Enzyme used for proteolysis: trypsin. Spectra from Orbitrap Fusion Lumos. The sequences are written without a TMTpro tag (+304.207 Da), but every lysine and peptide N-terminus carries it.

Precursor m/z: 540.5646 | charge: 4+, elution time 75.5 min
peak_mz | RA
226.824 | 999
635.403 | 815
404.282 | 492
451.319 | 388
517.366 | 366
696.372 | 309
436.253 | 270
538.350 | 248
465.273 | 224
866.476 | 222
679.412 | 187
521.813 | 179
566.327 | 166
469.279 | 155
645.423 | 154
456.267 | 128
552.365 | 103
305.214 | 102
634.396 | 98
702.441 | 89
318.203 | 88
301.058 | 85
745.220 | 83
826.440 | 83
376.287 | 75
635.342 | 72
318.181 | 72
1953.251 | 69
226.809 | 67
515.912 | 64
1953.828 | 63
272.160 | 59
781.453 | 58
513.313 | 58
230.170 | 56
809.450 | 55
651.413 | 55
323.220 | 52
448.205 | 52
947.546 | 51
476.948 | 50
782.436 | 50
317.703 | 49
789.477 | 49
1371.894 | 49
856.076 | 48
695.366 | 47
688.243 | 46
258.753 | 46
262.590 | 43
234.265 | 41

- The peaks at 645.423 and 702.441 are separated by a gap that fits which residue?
  Peak-to-peak difference 57.018; matches glycine (G), residue mass 57.021.

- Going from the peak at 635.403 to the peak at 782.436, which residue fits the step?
  Gap of 147.033 observed, consistent with residue mass 147.035 for methionine (M) with oxidation.

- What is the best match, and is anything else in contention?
  VIQGTSGLFVAM[Oxidation]PSK
Certainty: high
Could also be: -

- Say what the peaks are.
  451.319: y(1) | 538.350: y(2) | 635.403: y(3) | 318.203: y(3)^2 | 782.436: y(4) | 404.282: b(1) | 517.366: b(2) | 645.423: b(3) | 702.441: b(4) | 947.546: b(7) | 789.477: y(5)-CH4SO | 376.287: a(1) | 318.181: int. GLF | 305.214: tag ion

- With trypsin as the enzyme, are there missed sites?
  Missed cleavages: none.

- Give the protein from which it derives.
  Putative septation protein SpoVG (spoVG, Q6MJH6), residues 35 to 49.

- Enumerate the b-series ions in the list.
  b1, b2, b3, b4 and b7.

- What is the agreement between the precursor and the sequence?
  Error -1.1 ppm vs. calculated m/z 540.5652.